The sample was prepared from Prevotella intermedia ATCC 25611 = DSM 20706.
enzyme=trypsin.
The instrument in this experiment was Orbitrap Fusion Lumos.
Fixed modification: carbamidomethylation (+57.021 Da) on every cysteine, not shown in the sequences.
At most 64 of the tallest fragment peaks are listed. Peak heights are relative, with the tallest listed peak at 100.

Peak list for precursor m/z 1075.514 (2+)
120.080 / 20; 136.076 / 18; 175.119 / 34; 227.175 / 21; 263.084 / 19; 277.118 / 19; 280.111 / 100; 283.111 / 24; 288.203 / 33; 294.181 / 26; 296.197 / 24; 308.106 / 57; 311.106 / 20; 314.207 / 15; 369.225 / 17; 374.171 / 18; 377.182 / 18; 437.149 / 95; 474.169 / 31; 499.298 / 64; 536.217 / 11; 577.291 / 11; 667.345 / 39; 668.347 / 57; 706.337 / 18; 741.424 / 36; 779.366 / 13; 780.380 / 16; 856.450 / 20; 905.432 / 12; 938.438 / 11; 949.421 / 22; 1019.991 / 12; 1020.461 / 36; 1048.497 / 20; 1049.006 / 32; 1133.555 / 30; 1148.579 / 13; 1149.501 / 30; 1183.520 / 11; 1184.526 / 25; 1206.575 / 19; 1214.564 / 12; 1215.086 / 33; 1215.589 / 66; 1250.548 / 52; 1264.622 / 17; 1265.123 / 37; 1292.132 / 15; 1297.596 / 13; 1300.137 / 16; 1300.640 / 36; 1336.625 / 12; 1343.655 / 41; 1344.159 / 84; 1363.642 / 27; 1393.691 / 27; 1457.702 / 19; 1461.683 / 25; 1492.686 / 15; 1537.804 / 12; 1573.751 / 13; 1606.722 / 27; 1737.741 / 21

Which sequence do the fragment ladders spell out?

Precursor m/z = 1075.514, charge = 2+, neutral mass = 2149.013 Da.

The y series goes from the C-terminus, and its starting value is water plus a proton (19.018):
y1 175.119: +156.101 = R
y2 288.203: +113.084 = L/I
y(n) 577.291: +289.088 = a gap (could be C(+57.02) + E, in either order)
y(n) 706.337: +129.046 = E
y(n) 949.421: +243.084 = a gap (could be D + Q, or E + N, or G + W, in either order)
y(n) 1020.461: +71.040 = A
y(n) 1149.501: +129.040 = E
y(n) 1250.548: +101.047 = T
y(n) 1363.642: +113.094 = L/I
y(n) 1492.686: +129.044 = E
y(n) 1606.722: +114.036 = N
Remainder from the last y ion to MH+: 543.30 = an unresolved gap

b-ion series, N-terminus onward, starting at 1.007 (a proton):
b2 227.175: +226.168 = maybe L/I + L/I
b3 314.207: +87.032 = S
b(n) 1573.751: +1259.544 = an unresolved gap

Given the precursor mass, the b ion at 314.207 and the y ion at 1606.722 break bonds that are 230.10 apart: a gap (could be E + T, or M + V, in either order)

Reading, N- to C-terminus: [226.168]S[230.10]NELTEA[243.084]E[289.088]LR (unresolved stretches are given as masses). L is written for L/I.

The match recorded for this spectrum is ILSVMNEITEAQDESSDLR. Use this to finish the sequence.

- IL: calculated 226.168, observed 226.168
- VM: calculated 230.109, observed 230.10
- QD: calculated 243.086, observed 243.084
- SSD: calculated 289.091, observed 289.088
Its calculated mass is 2149.021 Da, and the precursor gives 2149.013.

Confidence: 99%
Assignments: 175.119 y1, 227.175 b2, 288.203 y2, 296.197 b3-H2O, 314.207 b3, 577.291 y5, 706.337 y6, 949.421 y8, 1020.461 y9, 1149.501 y10, 1250.548 y11, 1363.642 y12, 1492.686 y13, 1573.751 b14, 1606.722 y14, 1737.741 y15